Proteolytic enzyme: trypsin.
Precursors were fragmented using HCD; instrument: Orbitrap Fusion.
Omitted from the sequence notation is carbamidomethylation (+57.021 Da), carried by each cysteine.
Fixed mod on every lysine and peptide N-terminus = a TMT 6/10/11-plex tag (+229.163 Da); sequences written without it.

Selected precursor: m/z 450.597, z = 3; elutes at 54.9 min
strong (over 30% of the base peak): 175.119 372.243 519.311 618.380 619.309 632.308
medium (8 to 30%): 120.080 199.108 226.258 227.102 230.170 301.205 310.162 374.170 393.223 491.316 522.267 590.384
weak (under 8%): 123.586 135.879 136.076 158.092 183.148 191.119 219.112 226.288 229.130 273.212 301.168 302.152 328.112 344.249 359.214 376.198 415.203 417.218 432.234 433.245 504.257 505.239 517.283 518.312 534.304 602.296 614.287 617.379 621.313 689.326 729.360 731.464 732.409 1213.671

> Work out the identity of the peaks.
175.12,y_1
393.22,y_3
522.27,y_4
310.16,y_5²⁺
732.41,y_6
301.21,b_1
372.24,b_2
519.31,b_3
618.38,b_4
731.46,b_5
158.09,y_1-NH3
229.13,y_2-NH3
376.20,y_3-NH3
504.26,y_4-H2O
505.24,y_4-NH3
602.30,y_5-NH3
273.21,a_1
344.25,a_2
491.32,a_3
590.38,a_4
191.12,internal AF-CO
199.11,internal PE-CO
219.11,internal AF
227.10,internal PE
374.17,internal PEF
120.08,immonium F
230.17,whole tag

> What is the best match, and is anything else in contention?
AAFVLPEFAR
ID confidence: 0.99

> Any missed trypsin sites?
None present.